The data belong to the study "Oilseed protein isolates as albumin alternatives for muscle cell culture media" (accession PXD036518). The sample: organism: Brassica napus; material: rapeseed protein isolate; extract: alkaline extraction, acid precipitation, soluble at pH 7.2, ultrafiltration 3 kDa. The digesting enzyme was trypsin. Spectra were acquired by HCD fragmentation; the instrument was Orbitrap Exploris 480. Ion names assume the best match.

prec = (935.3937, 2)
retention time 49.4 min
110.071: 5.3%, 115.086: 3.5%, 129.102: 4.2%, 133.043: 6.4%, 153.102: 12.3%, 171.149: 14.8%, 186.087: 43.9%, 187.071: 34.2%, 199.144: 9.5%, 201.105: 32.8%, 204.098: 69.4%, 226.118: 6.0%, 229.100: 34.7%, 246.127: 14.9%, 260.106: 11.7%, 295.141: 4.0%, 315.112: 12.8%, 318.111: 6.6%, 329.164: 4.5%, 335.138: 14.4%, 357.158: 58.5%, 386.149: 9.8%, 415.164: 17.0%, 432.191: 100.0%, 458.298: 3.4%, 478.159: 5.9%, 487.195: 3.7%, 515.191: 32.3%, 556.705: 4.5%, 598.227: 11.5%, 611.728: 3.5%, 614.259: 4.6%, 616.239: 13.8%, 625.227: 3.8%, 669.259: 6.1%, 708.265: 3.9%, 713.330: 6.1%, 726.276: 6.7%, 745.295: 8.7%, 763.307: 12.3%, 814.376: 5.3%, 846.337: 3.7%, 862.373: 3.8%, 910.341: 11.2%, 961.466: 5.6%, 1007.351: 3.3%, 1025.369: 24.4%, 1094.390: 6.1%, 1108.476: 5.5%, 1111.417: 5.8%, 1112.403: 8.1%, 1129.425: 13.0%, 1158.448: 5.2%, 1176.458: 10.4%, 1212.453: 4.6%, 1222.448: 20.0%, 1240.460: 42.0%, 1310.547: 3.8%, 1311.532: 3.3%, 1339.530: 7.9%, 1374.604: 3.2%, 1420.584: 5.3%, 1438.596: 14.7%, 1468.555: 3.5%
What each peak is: {"y2 +QG": 204.098, "y3 +M": 335.138, "y4 +P": 432.191, "b2 +VV": 199.144, "b7": 713.330, "b8 +T": 814.376, "b10 +FM[+15.9949]": 1108.476, "b12 +DS": 1310.547, "b13 +Q": 1438.596, "y2-H2O": 186.087, "y2-NH3": 187.071, "y3-NH3": 318.111, "y4-NH3": 415.164, "y12-H2O": 1339.530, "b13-CH4SO": 1374.604, "b13-H2O": 1420.584, "a2": 171.149, "int(PGC[+57.0215])": 315.112, "int(QPM)": 357.158, "int(PGC[+57.0215]A)": 386.149, "int(M[+15.9949]DSQ)": 478.159, "int(PGC[+57.0215]AE)": 515.191, "int(PGC[+57.0215]AET)": 616.239, "Imm-C(cam)": 133.043}
Possible sequences:
* VVPGC[+57.0215]AETFM[+15.9949]DSQPMQG, probability 0.99
Modifications: carbamidomethylation on C5 and oxidation on M10
Calculated mass: 1868.7743 Da
Mass error: -0.8 ppm
Matched intensity: 57%
Neutral mass: 1868.773 Da
Specificity: one end was not made by the enzyme
Order taken from the database: P3-E7, F9-M10, D11-S12, Q16-G17